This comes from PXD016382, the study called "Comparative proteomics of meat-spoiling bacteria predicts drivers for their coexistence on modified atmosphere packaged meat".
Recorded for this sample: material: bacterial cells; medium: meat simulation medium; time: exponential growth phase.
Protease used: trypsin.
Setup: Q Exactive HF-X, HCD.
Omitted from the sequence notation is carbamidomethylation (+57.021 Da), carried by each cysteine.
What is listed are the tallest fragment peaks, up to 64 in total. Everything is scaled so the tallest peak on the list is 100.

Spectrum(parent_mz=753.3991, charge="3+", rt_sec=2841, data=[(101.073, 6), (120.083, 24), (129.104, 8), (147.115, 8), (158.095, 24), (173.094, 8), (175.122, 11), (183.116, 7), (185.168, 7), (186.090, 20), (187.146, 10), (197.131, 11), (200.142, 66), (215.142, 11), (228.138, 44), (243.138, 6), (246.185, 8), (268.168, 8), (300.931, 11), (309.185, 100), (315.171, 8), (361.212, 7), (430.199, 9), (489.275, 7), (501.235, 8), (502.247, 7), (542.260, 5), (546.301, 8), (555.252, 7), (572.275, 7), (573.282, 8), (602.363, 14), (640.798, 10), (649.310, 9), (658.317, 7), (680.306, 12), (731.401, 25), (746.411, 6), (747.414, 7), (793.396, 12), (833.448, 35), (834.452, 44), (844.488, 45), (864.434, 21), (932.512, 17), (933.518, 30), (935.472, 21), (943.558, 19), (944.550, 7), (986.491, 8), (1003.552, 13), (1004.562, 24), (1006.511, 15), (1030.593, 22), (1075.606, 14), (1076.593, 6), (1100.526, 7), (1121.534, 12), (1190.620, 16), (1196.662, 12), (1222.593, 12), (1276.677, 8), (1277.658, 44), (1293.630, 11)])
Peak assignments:
101.073  Q immonium
120.083  F immonium
129.104  y1-H2O+
147.115  y1+
158.095  a2+
186.090  b2+
246.185  y2+
361.212  y3+
489.275  y4+
542.260  b10-NH3++
602.363  y5+
649.310  b12-H2O++
658.317  b12++
731.401  y6+
844.488  y7+
943.558  y8+
986.491  b9+
1030.593  y9+
1100.526  b10+
Possible peptides:
#1 NATTIHFSNNQSVIEIQDVK 99%
PTMs: none | Chemical formula: C97H156N28O34 | Intensity explained: 26% | Taxon: Carnobacterium divergens
Probably co-isolated: NLSDAAVSTVEIER, charge 2, m/z 752.40; its peaks: y1+ 175.122, b2+ 228.138, b3+ 315.171, b4+ 430.199, b5+ 501.235, b6+ 572.275, y6+ 746.411, y7+ 833.448, y8+ 932.512, y9+ 1003.552